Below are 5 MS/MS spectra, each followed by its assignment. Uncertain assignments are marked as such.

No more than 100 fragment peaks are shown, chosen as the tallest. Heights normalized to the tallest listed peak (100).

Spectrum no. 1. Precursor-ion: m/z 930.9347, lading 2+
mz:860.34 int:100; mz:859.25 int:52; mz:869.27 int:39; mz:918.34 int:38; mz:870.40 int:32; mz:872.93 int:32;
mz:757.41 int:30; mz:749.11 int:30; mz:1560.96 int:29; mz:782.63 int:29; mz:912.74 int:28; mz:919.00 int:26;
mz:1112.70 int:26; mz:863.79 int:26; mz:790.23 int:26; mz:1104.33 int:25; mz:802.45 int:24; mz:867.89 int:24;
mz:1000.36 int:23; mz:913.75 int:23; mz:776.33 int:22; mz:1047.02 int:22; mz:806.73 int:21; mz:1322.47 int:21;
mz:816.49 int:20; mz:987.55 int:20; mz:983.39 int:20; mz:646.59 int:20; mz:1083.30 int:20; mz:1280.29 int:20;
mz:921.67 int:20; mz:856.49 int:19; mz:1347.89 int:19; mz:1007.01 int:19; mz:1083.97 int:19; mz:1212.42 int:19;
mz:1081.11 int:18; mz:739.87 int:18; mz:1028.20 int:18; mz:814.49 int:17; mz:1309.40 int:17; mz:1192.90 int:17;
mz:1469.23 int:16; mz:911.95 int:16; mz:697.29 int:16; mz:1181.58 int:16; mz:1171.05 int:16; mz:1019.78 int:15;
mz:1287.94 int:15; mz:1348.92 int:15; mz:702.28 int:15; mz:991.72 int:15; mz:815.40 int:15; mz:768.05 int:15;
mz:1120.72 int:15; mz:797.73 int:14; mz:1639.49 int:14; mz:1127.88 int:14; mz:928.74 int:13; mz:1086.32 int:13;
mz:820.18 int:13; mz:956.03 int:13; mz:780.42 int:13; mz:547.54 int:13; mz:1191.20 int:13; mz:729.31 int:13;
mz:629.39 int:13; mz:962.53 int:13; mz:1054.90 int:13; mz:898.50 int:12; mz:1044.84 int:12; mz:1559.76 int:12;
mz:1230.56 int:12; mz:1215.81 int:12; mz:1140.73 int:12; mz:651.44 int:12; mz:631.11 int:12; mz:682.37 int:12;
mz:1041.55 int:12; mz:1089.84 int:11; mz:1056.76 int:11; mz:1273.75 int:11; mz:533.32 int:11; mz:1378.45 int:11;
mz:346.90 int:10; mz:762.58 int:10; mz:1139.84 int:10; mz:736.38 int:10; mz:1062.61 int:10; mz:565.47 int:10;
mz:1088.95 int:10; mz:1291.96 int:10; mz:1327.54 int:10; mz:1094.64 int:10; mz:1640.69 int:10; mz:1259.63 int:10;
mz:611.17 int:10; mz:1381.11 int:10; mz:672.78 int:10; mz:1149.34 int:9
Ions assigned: {"y6": 749.11, "y9 +LIE": 1104.33, "b6": 629.39, "b7 +Q": 757.41, "b9 +LI": 983.39, "b10 +E": 1112.70, "b12 +SQ": 1327.54, "y7-H3PO4": 780.42, "y7-H2O": 860.34, "b6-H2O": 611.17, "b11-H2O": 1181.58, "b14-H3PO4": 1559.76, "a7": 729.31}
Call: LDATLDQLIESQS(ph)YGK
Match confidence: 85%
Could also be: LDATLDQLIES(ph)QSYGK, probability 10%
Error: -0.3 ppm

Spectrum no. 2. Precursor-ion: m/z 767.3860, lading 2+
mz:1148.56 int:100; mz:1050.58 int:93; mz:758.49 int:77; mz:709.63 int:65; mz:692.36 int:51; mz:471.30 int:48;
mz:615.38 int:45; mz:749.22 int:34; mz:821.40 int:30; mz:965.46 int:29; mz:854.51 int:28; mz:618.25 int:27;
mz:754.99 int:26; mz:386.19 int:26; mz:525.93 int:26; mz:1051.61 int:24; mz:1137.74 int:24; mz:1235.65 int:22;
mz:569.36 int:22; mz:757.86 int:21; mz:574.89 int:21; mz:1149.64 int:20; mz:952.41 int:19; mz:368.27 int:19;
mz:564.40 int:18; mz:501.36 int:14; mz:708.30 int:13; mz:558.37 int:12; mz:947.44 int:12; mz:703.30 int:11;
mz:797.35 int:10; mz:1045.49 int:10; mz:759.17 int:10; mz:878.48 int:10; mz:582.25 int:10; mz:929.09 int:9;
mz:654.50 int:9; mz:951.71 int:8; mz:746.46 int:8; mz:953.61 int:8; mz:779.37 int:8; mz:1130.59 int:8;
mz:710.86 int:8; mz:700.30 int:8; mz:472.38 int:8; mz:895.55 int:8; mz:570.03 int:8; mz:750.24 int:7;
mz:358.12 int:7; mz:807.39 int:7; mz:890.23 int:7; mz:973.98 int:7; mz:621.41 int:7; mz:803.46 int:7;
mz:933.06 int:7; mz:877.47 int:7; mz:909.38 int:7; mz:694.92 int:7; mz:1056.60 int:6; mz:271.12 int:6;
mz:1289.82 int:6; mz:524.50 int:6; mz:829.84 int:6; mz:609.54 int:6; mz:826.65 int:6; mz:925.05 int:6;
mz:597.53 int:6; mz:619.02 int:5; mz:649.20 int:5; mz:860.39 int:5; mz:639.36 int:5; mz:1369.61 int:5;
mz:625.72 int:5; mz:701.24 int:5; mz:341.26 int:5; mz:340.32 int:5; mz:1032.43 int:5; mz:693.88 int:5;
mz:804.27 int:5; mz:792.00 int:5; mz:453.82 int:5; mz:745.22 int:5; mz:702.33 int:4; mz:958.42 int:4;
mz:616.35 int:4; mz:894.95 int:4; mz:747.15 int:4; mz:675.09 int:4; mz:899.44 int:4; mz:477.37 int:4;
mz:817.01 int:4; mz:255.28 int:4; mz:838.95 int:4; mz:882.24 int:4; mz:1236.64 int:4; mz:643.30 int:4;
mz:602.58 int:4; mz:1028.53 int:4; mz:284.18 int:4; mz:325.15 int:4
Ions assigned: {"y5": 471.30, "y6 +S": 558.37, "y7 +G": 615.38, "y9 +S(ph)I": 895.55, "y10 +G": 952.41, "y12 +PV": 1148.56, "y12++": 574.89, "y13 +S": 1235.65, "y13++": 618.25, "y15++ +GL": 703.30, "b5": 386.19, "b7 +PV": 582.25, "b8 +G": 639.36, "y9-H3PO4": 797.35, "y9-H2O": 877.47, "y10-H3PO4": 854.51, "y12-H3PO4": 1050.58, "y12-H2O": 1130.59, "y12-H3PO4++": 525.93, "y13-H3PO4": 1137.74, "y13-H3PO4++": 569.36, "y15-H3PO4++": 654.50, "b5-H2O": 368.27, "b7-H2O": 564.40, "b8-H2O": 621.41, "b9-H3PO4": 708.30, "b10-H3PO4": 821.40, "b11-H3PO4": 878.48, "b11-H2O": 958.42, "b12-H3PO4": 965.46, "b12-H2O": 1045.49, "b16-H3PO4": 1289.82, "b16-H2O": 1369.61, "a4": 271.12, "a5": 358.12, "p-H2O++": 758.49, "y5 isotope": 472.38, "y7 isotope": 616.35, "y12 isotope": 1149.64, "y13 isotope": 1236.64}
Call: GAGLSPVGS(ph)IGSPGGLK
Match confidence: 99%
Error: -1.6 ppm

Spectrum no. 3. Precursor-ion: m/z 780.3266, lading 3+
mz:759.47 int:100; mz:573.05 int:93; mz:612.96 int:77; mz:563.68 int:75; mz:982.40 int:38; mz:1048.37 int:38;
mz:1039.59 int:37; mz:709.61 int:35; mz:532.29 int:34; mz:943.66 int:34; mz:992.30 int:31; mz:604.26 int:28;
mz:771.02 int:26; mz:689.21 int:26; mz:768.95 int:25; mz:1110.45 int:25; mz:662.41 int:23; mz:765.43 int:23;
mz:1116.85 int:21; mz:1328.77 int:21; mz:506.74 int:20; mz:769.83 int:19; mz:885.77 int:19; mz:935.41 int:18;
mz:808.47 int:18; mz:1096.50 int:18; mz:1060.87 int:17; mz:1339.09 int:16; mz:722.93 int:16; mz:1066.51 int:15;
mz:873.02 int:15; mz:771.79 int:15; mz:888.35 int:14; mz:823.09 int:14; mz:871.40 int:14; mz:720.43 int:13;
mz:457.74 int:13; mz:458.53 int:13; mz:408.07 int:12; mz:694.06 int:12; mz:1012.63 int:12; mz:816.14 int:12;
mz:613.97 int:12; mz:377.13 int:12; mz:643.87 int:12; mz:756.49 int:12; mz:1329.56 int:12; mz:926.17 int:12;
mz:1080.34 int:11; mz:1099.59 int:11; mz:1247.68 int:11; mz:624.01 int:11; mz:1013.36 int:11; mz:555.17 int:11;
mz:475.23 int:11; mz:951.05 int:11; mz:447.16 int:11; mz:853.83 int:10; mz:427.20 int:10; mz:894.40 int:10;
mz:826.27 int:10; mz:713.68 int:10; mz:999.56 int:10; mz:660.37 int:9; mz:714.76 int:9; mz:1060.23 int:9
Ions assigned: {"y6": 709.61, "y8++ +M(ox)R": 506.74, "y10++ +PD": 612.96, "y12++ +SD": 713.68, "y13++ +N": 771.02, "y15++ +TE": 885.77, "y17++ +LN": 999.56, "y19++ +PP": 1096.50, "b14++": 816.14, "y9-NH3": 1110.45, "y10-H3PO4++": 563.68, "b9-H2O": 982.40, "y18++ or b19-H3PO4++": 1048.37}
Call: M(ox)PPLNTENSDPDM(ox)RPNS(ph)PSK
Match confidence: 75%
Could also be: M(ox)PPLNTENSDPDM(ox)RPNSPS(ph)K, probability 25%

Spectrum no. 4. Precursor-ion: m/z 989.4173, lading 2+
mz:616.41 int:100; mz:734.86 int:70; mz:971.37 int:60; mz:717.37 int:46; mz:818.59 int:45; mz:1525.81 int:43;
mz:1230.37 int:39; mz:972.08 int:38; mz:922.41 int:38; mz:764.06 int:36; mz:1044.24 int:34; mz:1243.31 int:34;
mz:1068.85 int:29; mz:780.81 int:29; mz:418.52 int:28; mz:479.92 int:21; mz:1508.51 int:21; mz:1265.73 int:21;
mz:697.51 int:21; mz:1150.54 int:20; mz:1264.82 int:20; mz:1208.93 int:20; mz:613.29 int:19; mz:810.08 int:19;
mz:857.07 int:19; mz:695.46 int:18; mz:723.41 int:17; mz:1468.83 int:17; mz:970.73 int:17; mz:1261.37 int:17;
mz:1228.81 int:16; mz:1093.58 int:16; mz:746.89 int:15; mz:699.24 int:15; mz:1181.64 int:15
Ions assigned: {"y4": 418.52, "y6 +PT": 616.41, "y7 +T": 717.37, "y8 +T": 818.59, "y11 +GM(ox)A": 1093.58, "y12 +G": 1150.54, "y15 +GNM(ox)": 1468.83, "y15++": 734.86, "y16 +G": 1525.81, "b13": 1261.37, "y14-H2O++": 697.51}
Call: EGS(ph)VGGNM(ox)GGM(ox)ATTPTAVTK
Match confidence: 90%
Error: -1.0 ppm

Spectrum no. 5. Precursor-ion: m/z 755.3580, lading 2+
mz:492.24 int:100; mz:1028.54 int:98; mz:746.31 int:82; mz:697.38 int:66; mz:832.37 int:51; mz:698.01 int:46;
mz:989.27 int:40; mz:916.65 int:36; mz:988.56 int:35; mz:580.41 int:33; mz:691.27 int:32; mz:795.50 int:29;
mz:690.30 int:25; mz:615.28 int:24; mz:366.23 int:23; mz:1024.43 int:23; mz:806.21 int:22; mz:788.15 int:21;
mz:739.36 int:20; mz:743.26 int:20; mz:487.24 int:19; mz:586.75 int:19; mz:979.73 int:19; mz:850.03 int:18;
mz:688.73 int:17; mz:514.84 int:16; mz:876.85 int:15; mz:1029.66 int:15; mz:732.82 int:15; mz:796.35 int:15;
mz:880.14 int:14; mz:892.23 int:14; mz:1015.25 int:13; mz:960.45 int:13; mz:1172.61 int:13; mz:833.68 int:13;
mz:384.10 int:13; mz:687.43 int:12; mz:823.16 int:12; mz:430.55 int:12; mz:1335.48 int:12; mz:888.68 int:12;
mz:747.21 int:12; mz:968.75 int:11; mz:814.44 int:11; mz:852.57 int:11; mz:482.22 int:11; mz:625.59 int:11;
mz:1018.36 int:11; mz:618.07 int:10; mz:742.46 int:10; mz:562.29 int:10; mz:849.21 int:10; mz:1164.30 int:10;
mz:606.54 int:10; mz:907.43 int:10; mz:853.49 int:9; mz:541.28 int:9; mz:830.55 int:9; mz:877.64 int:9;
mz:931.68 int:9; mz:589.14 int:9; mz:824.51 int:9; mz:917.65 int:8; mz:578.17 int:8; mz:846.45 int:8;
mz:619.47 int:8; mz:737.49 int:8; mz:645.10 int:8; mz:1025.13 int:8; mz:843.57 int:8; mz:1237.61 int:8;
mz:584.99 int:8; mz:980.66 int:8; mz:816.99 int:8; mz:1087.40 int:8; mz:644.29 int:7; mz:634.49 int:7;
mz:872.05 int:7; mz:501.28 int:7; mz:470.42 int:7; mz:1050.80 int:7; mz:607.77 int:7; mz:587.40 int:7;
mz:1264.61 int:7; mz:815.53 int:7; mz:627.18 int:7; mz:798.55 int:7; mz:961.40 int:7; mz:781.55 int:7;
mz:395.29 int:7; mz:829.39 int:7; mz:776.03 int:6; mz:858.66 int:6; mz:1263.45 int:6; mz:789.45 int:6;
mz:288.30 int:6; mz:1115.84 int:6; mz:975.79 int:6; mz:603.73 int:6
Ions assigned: {"y2 +LR": 288.30, "y4 +GF": 492.24, "y7 +QPD": 832.37, "y9 +PV": 1028.54, "y9++": 514.84, "y11 +GS": 1172.61, "y11++": 586.75, "y12++ +G": 615.28, "b5": 482.22, "b8 +PVQ": 806.21, "b10 +PD": 1018.36, "b13 +GFL": 1335.48, "b5-H3PO4": 384.10, "b7-H3PO4": 580.41, "b8-NH3": 789.45, "b13-H3PO4": 1237.61, "p-H2O++": 746.31, "y9 isotope": 1029.66}
Call: S(ph)LGGSPVQPDGFLR
Match confidence: 95%
Error: -0.7 ppm

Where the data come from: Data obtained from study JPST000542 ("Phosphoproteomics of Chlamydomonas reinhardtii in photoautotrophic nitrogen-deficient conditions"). The study asks which phosphorylation events depend on the kinase TAR1 in Chlamydomonas reinhardtii under photoautotrophic nitrogen-deficient conditions with air containing 5% CO2. Wild type, the tar1-1 mutant and a third line (C1, probably a complemented line) were sampled at 0, 0.5 and 6 h, with four replicates each, for phosphoproteomics. Proteolytic enzyme: trypsin. The data come from LTQ Orbitrap. Expect fragment mass errors of up to 0.5 m/z.